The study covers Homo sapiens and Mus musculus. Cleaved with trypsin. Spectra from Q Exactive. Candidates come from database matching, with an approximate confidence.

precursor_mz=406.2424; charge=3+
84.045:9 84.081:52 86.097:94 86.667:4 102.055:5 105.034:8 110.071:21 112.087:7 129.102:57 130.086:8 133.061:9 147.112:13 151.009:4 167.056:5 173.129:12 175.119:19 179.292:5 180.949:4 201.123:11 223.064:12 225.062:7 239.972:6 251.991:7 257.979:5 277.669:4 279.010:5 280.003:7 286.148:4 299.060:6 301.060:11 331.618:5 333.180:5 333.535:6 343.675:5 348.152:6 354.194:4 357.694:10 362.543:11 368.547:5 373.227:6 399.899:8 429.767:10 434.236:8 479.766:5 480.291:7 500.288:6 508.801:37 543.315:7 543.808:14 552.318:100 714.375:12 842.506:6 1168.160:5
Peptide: LSGTLKSQARR
How sure: secure, 99%
Close rivals: none found
Modified residues: none | Formula: C50H93N19O16 | Precursor error: +0.5 ppm | Share of listed intensity explained: 56% | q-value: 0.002 | Precursor neutral mass: 1215.705 Da
Explained peaks: y(1) = 175.119; y(6)²⁺ = 373.227; y(7)²⁺ = 429.767; y(8)²⁺ = 480.291; y(9)²⁺ = 508.801; y(10)²⁺ = 552.318; y(10)³⁺ = 368.547; b(2) = 201.123; y(9)-NH3²⁺ = 500.288; y(10)-H2O²⁺ = 543.315; y(10)-NH3²⁺ = 543.808; a(2) = 173.129; imm Q-NH3 = 84.045; imm K-NH3 = 84.081; imm L/I = 86.097; imm R-NH3 = 112.087